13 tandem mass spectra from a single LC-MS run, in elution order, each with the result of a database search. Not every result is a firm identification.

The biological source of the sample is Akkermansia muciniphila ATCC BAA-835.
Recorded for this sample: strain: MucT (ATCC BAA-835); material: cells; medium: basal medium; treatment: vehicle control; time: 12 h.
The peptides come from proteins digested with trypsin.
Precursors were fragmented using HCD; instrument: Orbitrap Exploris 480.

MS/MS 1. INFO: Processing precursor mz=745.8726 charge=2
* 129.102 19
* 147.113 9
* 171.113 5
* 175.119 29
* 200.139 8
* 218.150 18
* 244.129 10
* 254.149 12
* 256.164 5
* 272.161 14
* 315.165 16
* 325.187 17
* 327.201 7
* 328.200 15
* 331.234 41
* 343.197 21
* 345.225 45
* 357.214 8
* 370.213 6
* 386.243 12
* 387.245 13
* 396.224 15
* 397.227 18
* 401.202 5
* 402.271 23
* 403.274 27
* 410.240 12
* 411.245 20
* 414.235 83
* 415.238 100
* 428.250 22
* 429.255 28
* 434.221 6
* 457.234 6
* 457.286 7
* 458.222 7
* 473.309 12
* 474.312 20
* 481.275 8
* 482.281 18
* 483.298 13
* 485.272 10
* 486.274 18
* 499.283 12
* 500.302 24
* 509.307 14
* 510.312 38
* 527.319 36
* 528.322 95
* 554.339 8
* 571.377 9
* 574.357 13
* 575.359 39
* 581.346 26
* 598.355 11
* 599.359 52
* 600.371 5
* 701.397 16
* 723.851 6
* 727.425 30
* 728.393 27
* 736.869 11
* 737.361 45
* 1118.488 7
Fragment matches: 175.119 is y1, 200.139 is a2, 434.221 is y4, 457.286 is b4, 736.869 is precursor-18^2, 737.361 is precursor-17^2, 1118.488 is y10-17
Peptide call: NLKTEGEREMAGR
Certainty: 0.90
Precursor error: -0.1 ppm
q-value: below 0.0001
Protein match: ABC transporter permease (Amuc_0182, B2ULY2)
Residues: 211-223
Precursor neutral mass: 1489.731 Da

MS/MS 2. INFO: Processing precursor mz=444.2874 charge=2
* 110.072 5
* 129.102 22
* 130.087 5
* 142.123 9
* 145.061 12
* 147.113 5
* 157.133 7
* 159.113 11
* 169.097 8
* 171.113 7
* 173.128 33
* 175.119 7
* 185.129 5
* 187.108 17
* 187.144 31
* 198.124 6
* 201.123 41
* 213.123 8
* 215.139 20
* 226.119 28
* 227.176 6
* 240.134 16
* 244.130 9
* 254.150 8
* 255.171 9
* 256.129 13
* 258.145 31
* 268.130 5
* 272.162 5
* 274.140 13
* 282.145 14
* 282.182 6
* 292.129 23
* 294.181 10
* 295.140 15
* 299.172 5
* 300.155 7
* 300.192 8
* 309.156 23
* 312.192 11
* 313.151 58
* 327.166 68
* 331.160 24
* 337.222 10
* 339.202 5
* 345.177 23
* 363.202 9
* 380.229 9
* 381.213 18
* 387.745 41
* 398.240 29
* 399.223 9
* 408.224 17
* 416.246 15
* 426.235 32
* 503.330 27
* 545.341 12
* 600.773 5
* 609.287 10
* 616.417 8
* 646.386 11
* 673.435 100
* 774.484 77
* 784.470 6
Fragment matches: 129.102 is y1-18, 130.087 is y1-17, 147.113 is y1, 187.144 is a2, 215.139 is b2, 240.134 is internal-GLS-18, 254.150 is b3-18, 258.145 is internal-GLS, 272.162 is b3, 337.222 is y6^2, 387.745 is y7^2, 503.330 is y4, 616.417 is y5, 673.435 is y6, 774.484 is y7
Peptide call: ITGLSIRK
Certainty: 0.99
Precursor error: +0.3 ppm
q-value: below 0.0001
Protein match: DUF4340 domain-containing protein (Amuc_0006, B2UL64)
Residues: 375-382
Precursor neutral mass: 886.560 Da

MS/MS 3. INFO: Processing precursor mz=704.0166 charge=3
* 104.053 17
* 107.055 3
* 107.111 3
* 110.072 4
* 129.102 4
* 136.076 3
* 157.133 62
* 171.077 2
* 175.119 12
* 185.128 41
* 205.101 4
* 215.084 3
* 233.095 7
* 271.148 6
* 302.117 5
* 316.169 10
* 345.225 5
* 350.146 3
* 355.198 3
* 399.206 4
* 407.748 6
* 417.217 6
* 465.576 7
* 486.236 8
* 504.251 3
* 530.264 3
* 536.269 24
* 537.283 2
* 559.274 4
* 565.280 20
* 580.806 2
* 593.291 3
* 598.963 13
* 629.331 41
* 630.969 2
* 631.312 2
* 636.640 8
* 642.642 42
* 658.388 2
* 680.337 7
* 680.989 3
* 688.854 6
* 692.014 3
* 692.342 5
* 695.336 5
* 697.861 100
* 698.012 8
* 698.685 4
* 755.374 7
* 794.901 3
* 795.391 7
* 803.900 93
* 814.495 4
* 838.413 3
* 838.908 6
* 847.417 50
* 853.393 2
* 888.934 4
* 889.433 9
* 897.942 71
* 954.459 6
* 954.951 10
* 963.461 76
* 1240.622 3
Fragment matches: 104.053 is imm(M), 110.072 is imm(H), 157.133 is a2, 175.119 is y1, 185.128 is b2, 205.101 is internal-MT-28, 215.084 is internal-MT-18, 233.095 is internal-MT, 316.169 is b3, 345.225 is y3, 350.146 is internal-PDH, 399.206 is b4-18, 407.748 is y7^2, 417.217 is b4, 486.236 is b5-18, 504.251 is b5, 537.283 is y10^2, 580.806 is y11^2, 598.963 is y17^3, 629.331 is y12^2, 642.642 is y18^3, 658.388 is y6, 680.337 is y19^3, 688.854 is y13-18^2, 697.861 is y13^2, 698.012 is precursor-18^3, 755.374 is y14^2, 794.901 is y15-18^2, 795.391 is y15-17^2, 803.900 is y15^2, 814.495 is y7, 838.413 is y16-18^2, 838.908 is y16-17^2, 847.417 is y16^2, 853.393 is b8, 888.934 is y17-18^2, 889.433 is y17-17^2, 897.942 is y17^2, 954.459 is y18-18^2, 954.951 is y18-17^2, 963.461 is y18^2, 1240.622 is y12-17
Peptide call: AIMTSPDHPSGSDRLAEAVR
Certainty: 0.99
Precursor error: +0.3 ppm
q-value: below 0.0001
Protein match: 3-deoxy-manno-octulosonate cytidylyltransferase (kdsB, B2ULW9)
Residues: 72-91
Precursor neutral mass: 2109.028 Da

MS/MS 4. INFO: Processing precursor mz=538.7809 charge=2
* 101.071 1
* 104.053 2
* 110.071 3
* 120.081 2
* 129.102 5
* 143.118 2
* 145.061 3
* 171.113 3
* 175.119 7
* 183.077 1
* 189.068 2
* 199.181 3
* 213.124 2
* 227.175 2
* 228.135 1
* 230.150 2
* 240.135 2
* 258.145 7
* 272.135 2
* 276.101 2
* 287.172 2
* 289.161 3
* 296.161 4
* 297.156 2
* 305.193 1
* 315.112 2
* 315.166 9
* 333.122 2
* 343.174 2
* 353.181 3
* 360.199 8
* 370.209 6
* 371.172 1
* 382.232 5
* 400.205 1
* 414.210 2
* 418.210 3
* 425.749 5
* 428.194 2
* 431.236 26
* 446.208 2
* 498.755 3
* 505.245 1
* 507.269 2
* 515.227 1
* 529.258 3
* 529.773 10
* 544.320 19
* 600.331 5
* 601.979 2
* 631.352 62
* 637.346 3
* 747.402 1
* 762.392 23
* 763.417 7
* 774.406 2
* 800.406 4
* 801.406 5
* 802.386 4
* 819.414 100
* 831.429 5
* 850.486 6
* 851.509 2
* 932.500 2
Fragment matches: 104.053 is imm(M), 143.118 is internal-GI-28, 145.061 is b2, 171.113 is internal-GI, 175.119 is y1, 189.068 is internal-GM, 228.135 is internal-GIG, 230.150 is a3, 240.135 is b3-18, 258.145 is b3, 272.135 is y2-17, 276.101 is internal-GMS, 287.172 is a4, 289.161 is y2, 297.156 is b4-18, 315.166 is b4, 343.174 is y3-17, 360.199 is y3, 370.209 is internal-IAAN, 414.210 is y4-17, 418.210 is a5, 428.194 is b5-18, 431.236 is y4, 446.208 is b5, 515.227 is b6-18, 529.773 is precursor-18^2, 544.320 is y5, 631.352 is y6, 762.392 is y7, 801.406 is y8-18, 802.386 is y8-17, 819.414 is y8, 932.500 is y9
Peptide call: SGIGMSIAANR
Certainty: 0.99
Precursor error: +2.6 ppm
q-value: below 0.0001
Protein match: Serine hydroxymethyltransferase (glyA, B2UM06)
Residues: 75-85
Precursor neutral mass: 1075.547 Da

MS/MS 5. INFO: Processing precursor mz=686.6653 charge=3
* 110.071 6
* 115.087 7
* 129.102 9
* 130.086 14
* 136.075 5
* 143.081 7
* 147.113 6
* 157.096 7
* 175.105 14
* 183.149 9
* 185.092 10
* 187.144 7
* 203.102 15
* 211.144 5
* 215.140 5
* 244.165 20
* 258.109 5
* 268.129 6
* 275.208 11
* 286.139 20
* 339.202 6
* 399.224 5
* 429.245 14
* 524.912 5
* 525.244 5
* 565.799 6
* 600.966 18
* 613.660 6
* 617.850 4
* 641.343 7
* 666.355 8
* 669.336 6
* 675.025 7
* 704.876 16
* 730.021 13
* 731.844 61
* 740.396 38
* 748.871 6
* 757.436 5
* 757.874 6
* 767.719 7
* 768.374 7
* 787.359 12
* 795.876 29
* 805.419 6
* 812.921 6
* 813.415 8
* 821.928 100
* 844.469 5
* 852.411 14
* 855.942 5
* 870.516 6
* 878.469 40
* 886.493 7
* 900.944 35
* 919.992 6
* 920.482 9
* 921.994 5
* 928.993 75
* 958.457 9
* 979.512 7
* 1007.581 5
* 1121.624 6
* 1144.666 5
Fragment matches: 110.071 is imm(H), 115.087 is a2, 136.075 is imm(Y), 143.081 is b2, 258.109 is b3, 339.202 is internal-PIQ, 600.966 is y15^3, 731.844 is y12^2, 787.359 is y13-17^2, 795.876 is y13^2, 852.411 is y14^2, 900.944 is y15^2, 958.457 is y16^2
Peptide call: AADPIQPSHYRDAFANER
Certainty: 0.90
Precursor error: +1.2 ppm
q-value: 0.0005
Protein match: L-glutamate gamma-semialdehyde dehydrogenase (Amuc_2066, B2UPA5)
Residues: 486-503
Precursor neutral mass: 2056.974 Da

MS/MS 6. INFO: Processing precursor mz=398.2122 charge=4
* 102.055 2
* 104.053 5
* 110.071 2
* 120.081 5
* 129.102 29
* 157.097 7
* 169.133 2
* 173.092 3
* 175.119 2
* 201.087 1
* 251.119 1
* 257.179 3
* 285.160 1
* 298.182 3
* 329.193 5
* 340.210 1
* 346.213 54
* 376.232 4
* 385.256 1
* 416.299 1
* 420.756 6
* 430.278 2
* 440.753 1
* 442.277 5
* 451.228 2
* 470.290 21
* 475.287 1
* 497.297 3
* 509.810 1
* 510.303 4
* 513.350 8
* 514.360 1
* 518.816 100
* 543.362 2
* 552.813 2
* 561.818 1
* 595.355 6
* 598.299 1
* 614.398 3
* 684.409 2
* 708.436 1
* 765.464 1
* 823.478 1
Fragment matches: 104.053 is imm(M), 110.071 is imm(H), 120.081 is imm(F), 129.102 is y1-18, 251.119 is a2, 257.179 is y4^2, 416.299 is y3, 513.350 is y4, 614.398 is y5
Peptide call: MFFHVAADGTPIRK
Certainty: 0.60
Alternative assignments: none of these 0.40
Precursor neutral mass: 1588.820 Da

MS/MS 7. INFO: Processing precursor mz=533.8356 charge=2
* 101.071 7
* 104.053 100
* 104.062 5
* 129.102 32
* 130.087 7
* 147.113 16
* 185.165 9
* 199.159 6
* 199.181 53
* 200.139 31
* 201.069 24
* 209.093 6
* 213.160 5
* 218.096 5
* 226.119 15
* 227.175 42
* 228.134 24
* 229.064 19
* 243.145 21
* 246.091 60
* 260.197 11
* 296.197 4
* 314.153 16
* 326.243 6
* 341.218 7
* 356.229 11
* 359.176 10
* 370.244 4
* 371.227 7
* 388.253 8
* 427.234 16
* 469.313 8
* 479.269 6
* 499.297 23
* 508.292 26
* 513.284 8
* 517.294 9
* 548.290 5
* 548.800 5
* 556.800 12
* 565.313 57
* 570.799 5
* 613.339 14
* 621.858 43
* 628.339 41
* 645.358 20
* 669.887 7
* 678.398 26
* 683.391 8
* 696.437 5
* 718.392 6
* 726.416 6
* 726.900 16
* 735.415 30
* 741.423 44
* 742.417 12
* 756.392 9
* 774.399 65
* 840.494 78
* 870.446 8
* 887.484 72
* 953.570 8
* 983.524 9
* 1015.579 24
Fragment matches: 199.181 is a2, 227.175 is b2, 326.243 is b3, 499.297 is y4, 628.339 is y5, 741.423 is y6, 840.494 is y7, 953.570 is y8
Peptide call: IIVIEINPR
Certainty: 0.99
Precursor error: +1.9 ppm
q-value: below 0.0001
Precursor neutral mass: 1065.657 Da
Probably mixed in: MNIINKIEQEQLK (3+, m/z 534.30): 147.113 is y1, 246.091 is b2, 260.197 is y2, 359.176 is b3, 388.253 is y3, 517.294 is y4, 645.358 is y5, 774.399 is y6, 887.484 is y7, 1015.579 is y8

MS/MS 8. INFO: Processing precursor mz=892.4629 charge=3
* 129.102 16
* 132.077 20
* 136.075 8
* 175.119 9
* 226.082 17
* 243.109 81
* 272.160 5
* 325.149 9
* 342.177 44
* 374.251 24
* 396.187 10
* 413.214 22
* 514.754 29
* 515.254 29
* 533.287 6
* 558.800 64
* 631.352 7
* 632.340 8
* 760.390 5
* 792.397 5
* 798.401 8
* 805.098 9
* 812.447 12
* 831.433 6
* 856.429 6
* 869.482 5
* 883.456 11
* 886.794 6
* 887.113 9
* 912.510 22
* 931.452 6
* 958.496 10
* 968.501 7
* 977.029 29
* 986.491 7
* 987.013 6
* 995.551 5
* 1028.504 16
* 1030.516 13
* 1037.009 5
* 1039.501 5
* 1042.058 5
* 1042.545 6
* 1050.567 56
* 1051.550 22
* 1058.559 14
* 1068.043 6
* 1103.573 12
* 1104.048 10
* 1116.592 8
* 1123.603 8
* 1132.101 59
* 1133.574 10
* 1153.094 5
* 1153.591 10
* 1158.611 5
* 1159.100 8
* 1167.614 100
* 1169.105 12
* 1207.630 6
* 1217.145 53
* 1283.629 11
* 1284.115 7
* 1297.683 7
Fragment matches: 129.102 is y1-18, 136.075 is imm(Y), 226.082 is b2-17, 243.109 is b2, 325.149 is b3-17, 342.177 is b3, 374.251 is y3, 396.187 is b4-17, 413.214 is b4, 631.352 is y6, 760.390 is y7, 812.447 is y15^2, 831.433 is y8, 886.794 is precursor-17^3, 912.510 is y17^2, 958.496 is b17^2, 977.029 is y18^2, 1030.516 is y10, 1042.058 is y19-17^2, 1050.567 is y19^2, 1132.101 is y20^2, 1158.611 is y21-18^2, 1159.100 is y21-17^2, 1167.614 is y21^2, 1217.145 is y22^2
Peptide call: NQVAYFESINRPLIAQAEAADARK
Certainty: 0.90
Precursor error: -5.9 ppm
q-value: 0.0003
Protein match: L-fucose transporter (Amuc_1833, B2UN40)
Residues: 453-476
Precursor neutral mass: 2674.367 Da

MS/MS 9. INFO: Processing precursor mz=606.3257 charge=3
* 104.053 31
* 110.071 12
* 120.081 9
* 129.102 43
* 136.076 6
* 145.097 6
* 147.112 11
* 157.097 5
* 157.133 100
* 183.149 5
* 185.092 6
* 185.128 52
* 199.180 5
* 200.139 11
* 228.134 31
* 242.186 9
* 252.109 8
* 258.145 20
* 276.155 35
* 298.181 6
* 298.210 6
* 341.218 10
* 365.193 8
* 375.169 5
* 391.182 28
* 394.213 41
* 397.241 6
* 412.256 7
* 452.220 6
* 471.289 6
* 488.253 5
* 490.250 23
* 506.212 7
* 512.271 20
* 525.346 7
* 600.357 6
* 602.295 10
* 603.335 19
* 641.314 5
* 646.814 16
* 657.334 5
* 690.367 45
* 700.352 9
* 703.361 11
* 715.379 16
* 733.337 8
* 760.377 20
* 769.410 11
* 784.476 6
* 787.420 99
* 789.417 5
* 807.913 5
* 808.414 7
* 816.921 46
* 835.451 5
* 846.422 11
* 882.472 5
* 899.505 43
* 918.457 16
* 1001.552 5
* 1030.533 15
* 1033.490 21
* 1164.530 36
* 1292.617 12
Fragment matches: 104.053 is imm(M), 129.102 is y1-18, 147.112 is y1, 157.097 is internal-PS-28, 157.133 is a2, 185.092 is internal-PS, 185.128 is b2, 200.139 is internal-LN-28, 228.134 is internal-LN, 242.186 is internal-LK, 258.145 is y2-18, 276.155 is y2, 298.210 is b3, 341.218 is internal-LLN, 375.169 is internal-KMD, 391.182 is y3, 394.213 is y7^2, 397.241 is internal-PSLV, 412.256 is b4, 488.253 is internal-LKMD, 490.250 is y4, 506.212 is internal-KMDM, 512.271 is internal-PSLVD, 603.335 is y5, 641.314 is internal-PSLVDE, 646.814 is y11^2, 690.367 is y6, 703.361 is y12^2, 760.377 is y13^2, 769.410 is y7-18, 784.476 is b7, 787.420 is y7, 807.913 is y14-18^2, 808.414 is y14-17^2, 816.921 is y14^2, 882.472 is b8-17, 899.505 is b8, 918.457 is y8, 1030.533 is b9, 1033.490 is y9, 1164.530 is y10, 1292.617 is y11
Peptide call: ALLNLKMDMPSLVDEK
Certainty: 0.99
Precursor error: +4.3 ppm
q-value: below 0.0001
Protein match: Thioredoxin domain-containing protein (Amuc_1635, B2UM11)
Residues: 301-316
Precursor neutral mass: 1815.955 Da

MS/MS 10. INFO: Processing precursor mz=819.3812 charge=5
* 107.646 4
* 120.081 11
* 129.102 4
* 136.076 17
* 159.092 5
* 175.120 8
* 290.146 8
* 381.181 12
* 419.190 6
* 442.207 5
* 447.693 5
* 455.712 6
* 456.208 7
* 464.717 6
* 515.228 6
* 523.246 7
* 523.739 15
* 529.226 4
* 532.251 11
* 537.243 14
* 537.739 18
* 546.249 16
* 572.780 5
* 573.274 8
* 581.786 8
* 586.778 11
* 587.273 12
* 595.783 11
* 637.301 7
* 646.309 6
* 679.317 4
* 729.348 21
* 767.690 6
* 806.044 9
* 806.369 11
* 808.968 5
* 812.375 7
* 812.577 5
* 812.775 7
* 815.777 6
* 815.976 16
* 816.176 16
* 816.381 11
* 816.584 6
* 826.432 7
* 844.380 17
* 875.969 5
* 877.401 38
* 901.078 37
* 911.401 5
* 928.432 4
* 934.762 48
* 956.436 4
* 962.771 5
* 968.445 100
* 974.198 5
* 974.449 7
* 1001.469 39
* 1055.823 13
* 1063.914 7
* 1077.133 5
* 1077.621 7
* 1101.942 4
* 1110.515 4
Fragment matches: 136.076 is imm(Y), 175.120 is y1, 290.146 is y2, 381.181 is y6^2, 419.190 is y3, 455.712 is b8-18^2, 456.208 is b8-17^2, 464.717 is b8^2, 537.243 is b9-18^2, 537.739 is b9-17^2, 546.249 is b9^2, 586.778 is b10-18^2, 587.273 is b10-17^2, 595.783 is b10^2, 637.301 is b6, 646.309 is b11^2, 729.348 is y18^3, 767.690 is y19^3, 806.044 is y20^3, 806.369 is y13^2, 815.777 is precursor-18^5, 815.976 is precursor-17^5, 816.176 is precursor-17^5 13C, 816.381 is precursor-17^5 13C2, 816.584 is precursor-17^5 13C3, 844.380 is y21^3, 877.401 is y22^3, 901.078 is y23^3, 911.401 is b8-17, 928.432 is b8, 934.762 is y24^3, 968.445 is y25^3, 1001.469 is y26^3, 1055.823 is y27^3
Peptide call: QAHKDGQYYVTTAVDDDSRIMSILTNYMDRADEDR
Certainty: 0.90
Precursor error: +2.6 ppm
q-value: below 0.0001
Protein match: Prepilin-type N-terminal cleavage/methylation domain-containing protein (Amuc_0745, B2UQ46)
Residues: 81-115
Precursor neutral mass: 4091.870 Da

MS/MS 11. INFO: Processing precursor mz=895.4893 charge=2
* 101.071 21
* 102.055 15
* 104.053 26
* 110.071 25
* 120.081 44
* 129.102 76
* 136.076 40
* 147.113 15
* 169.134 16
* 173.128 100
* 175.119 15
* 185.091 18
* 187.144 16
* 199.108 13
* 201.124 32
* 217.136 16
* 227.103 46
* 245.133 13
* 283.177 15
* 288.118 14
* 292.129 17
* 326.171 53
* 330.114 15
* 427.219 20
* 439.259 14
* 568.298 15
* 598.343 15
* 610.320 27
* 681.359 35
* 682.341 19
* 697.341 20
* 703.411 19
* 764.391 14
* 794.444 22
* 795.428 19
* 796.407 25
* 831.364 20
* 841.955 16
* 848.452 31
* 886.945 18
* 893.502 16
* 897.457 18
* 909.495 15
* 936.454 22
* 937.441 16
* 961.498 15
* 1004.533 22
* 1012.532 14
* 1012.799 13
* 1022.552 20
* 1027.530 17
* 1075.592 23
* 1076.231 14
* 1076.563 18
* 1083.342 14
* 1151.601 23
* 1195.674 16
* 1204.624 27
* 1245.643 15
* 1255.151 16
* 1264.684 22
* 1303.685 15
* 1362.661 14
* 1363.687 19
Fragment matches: 101.071 is imm(Q), 102.055 is imm(E), 136.076 is imm(Y), 173.128 is a2, 201.124 is b2, 326.171 is internal-PEV, 427.219 is b4, 439.259 is internal-PEVL, 568.298 is internal-PEVLE, 610.320 is y5, 681.359 is y6, 697.341 is internal-PEVLEE, 794.444 is y7, 795.428 is y14^2, 841.955 is b15-18^2, 893.502 is y8, 897.457 is b8, 1004.533 is y9-18, 1022.552 is y9, 1151.601 is y10, 1264.684 is y11
Peptide call: VTPEVLEEVIAKYQTA
Certainty: 0.90
Precursor error: +7.3 ppm
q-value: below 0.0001
Protein match: NADH dehydrogenase (Ubiquinone) 24 kDa subunit (Amuc_1613, B2ULY9)
Residues: 178-193
Precursor neutral mass: 1788.964 Da

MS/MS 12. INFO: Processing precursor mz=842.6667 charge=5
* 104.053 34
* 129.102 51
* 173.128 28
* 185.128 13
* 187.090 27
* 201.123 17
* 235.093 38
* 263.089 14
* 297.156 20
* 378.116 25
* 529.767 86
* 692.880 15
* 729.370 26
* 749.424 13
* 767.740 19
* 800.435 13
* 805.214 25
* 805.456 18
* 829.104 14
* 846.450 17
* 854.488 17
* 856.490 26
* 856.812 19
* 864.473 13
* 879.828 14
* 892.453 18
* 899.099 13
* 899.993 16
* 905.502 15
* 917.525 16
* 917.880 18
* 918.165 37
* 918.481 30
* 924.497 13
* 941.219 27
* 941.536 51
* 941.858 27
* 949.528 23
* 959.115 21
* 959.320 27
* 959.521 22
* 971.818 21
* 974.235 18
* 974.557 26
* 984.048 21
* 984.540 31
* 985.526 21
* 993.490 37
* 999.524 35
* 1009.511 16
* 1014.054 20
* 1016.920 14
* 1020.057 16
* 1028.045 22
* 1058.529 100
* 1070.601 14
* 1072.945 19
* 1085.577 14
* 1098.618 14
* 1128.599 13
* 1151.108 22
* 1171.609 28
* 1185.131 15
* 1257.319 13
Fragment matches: 173.128 is a2, 201.123 is b2, 297.156 is internal-PAQ, 692.880 is y13^2, 749.424 is y14^2, 854.488 is y16^2, 879.828 is y25^3, 892.453 is b8, 917.525 is y26^3, 941.219 is y27^3, 974.235 is y28^3, 984.048 is y19^2, 993.490 is b9, 999.524 is y9, 1016.920 is y29^3, 1072.945 is y31^3, 1098.618 is y21^2
Peptide call: TVGDKYDITPAQVALAWAITKGTTPIIGVTKPSQVQDAVR
Certainty: 0.90
Precursor error: +3.0 ppm
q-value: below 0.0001
Protein match: Aldo/keto reductase (Amuc_1807, B2UN14)
Residues: 241-280
Precursor neutral mass: 4208.297 Da

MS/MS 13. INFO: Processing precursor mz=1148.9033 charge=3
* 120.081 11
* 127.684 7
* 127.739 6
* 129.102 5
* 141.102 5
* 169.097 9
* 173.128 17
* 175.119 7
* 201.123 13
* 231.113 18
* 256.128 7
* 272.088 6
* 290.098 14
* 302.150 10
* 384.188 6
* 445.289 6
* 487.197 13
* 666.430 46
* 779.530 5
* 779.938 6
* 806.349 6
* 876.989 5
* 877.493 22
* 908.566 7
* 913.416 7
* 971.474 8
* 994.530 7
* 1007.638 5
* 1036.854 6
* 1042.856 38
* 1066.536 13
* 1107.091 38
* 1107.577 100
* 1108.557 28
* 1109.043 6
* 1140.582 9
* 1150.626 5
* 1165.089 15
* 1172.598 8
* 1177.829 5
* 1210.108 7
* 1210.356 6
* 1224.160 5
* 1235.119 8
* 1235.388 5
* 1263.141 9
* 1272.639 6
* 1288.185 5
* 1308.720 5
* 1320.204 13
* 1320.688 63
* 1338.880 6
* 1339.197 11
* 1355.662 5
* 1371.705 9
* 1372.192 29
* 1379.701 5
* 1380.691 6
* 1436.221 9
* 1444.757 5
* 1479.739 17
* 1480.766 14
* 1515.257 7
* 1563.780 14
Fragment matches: 120.081 is imm(F), 175.119 is y1, 231.113 is b2-18, 302.150 is b3-18, 779.938 is y15^2, 806.349 is b8, 1107.091 is y20^2, 1263.141 is y23-17^2, 1320.204 is y24^2, 1371.705 is y25^2
Peptide call: FTAPASQCPTIDPEWQNPEGVSLSAILFGGRR
Certainty: 0.60
Alternative assignments: none of these 0.40
Precursor neutral mass: 3443.688 Da